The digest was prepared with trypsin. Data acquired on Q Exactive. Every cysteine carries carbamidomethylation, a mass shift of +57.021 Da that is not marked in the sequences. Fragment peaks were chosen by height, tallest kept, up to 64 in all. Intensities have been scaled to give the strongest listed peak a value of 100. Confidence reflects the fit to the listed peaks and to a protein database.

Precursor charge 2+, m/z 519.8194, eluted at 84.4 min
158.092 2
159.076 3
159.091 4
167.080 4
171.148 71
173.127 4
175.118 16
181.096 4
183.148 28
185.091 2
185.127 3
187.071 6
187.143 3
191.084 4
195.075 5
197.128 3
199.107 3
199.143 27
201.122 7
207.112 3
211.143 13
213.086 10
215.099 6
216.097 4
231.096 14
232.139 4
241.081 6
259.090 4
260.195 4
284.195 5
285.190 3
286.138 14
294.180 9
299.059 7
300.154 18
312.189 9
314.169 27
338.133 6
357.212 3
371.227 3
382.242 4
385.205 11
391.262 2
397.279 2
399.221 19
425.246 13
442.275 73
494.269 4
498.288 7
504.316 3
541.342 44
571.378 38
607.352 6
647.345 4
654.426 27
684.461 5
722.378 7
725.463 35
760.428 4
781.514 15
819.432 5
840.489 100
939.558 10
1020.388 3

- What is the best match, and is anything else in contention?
  VVDALVPIGR - high, 99%

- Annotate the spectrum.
  158.092 is y1-NH3, 159.076 is int DA-CO, 171.148 is a2, 175.118 is y1, 183.148 is int PI-CO, 185.127 is int AL, 187.071 is int DA, 197.128 is int VP, 199.143 is b2, 211.143 is int PI, 215.099 is int VD, 232.139 is y2, 284.195 is int ALV, 286.138 is int VDA, 300.154 is int DAL, 314.169 is b3, 357.212 is a4, 385.205 is b4, 399.221 is int VDAL, 425.246 is y4-NH3, 442.275 is y4, 498.288 is b5, 541.342 is y5, 654.426 is y6, 725.463 is y7, 840.489 is y8, 939.558 is y9

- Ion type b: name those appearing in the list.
  b2, b3, b4 and b5.